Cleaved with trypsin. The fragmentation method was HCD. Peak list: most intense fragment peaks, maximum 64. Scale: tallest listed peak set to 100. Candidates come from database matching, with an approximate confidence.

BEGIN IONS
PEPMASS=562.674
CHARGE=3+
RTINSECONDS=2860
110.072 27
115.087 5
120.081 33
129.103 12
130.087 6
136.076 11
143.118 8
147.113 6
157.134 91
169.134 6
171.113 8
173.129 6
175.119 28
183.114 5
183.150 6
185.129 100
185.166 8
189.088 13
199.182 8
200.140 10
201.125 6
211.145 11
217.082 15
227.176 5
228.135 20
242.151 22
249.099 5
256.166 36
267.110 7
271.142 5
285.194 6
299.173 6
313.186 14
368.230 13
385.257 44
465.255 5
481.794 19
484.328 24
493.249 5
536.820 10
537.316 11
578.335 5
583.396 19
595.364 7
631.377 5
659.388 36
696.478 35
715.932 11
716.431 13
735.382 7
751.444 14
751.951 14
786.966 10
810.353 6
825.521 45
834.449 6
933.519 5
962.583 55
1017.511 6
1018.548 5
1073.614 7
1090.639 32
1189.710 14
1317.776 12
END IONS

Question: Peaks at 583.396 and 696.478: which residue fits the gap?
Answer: A residue mass of 113.084, that of leucine or isoleucine (L/I), matches the observed gap of 113.082.

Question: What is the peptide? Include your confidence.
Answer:
  IAAIGAVQHELVVPLR, 99%

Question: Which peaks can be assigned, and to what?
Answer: 175.119: y1 | 385.257: y3 | 484.328: y4 | 583.396: y5 | 696.478: y6 | 825.521: y7 | 962.583: y8 | 481.794: y8++ | 1090.639: y9 | 1189.710: y10 | 595.364: y10++ | 1317.776: y12 | 659.388: y12++ | 715.932: y13++ | 751.444: y14++ | 786.966: y15++ | 185.129: b2 | 256.166: b3 | 368.230: y3-NH3 | 1073.614: y9-NH3 | 536.820: y9-H2O++ | 537.316: y9-NH3++ | 157.134: a2 | 143.118: internal-IG-CO | 171.113: internal-IG | 183.150: internal-PL-CO | 200.140: internal-VQ-CO | 211.145: internal-PL | 228.135: internal-VQ | 242.151: internal-AIG | 249.099: internal-HE-H2O | 267.110: internal-HE | 299.173: internal-AVQ | 313.186: internal-AAIG | 110.072: immonium H | 716.431: y13++ isotope | 751.951: y14++ isotope